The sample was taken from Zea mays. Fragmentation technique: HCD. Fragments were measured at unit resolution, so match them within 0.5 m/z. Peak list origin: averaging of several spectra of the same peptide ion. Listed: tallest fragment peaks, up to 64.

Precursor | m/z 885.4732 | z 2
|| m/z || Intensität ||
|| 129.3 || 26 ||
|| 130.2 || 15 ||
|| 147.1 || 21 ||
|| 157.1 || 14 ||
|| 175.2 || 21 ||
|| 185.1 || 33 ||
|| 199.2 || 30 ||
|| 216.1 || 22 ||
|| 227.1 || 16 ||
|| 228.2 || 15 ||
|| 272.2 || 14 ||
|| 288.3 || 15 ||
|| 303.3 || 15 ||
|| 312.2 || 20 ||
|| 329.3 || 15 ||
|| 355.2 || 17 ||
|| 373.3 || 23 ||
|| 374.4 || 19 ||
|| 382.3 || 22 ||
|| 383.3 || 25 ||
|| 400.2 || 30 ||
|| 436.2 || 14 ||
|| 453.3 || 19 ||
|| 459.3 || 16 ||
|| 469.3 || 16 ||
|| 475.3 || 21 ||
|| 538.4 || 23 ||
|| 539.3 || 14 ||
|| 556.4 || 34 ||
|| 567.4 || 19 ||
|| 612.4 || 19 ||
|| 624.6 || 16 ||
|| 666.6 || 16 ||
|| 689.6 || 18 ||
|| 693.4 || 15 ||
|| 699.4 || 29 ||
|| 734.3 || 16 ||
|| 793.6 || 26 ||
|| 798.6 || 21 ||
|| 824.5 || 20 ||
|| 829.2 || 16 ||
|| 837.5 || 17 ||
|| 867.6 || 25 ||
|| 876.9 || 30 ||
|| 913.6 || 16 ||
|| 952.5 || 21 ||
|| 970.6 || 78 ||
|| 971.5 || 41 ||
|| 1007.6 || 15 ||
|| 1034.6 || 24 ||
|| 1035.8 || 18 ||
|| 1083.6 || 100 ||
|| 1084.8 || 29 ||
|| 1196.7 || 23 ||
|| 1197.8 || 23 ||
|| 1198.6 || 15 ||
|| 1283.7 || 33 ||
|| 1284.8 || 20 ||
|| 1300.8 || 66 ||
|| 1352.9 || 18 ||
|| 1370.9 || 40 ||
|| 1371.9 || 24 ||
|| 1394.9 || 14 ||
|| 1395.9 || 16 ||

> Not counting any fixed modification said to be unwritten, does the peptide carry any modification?
None.

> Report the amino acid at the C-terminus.
Lysine [K].

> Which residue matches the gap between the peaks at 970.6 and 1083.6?
It works out to 113.0, which fits leucine or isoleucine (L/I) (residue mass 113.1).

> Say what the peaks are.
147.1 (y1 +K), 475.3 (y4 +TNL), 612.4 (y5 +H), 699.4 (y6 +S), 798.6 (y7 +V), 913.6 (y8 +D), 970.6 (y9 +G), 1083.6 (y10 +L), 1196.7 (y11 +I), 1283.7 (y12 +S), 1370.9 (y13 +S), 793.6 (y15^2 +SQ), 829.2 (y16^2 +A), 185.1 (b2 +IA), 272.2 (b3 +S), 400.2 (b4 +Q), 952.5 (y9-H2O), 382.3 (b4-H2O), 383.3 (b4-NH3), 469.3 (b5-H2O), 556.4 (b6-H2O), 157.1 (a2), 459.3 (a5), 971.5 (y9 M+1), 1084.8 (y10 M+1), 1284.8 (y12 M+1), 1371.9 (y13 M+1)

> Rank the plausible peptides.
IASQSSILGDVSHTNLK
Certainty: secure
Runners-up: -

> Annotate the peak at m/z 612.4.
Ion y5 is the peak at m/z 612.4: the last 5 residues (HTNLK), charge 1+.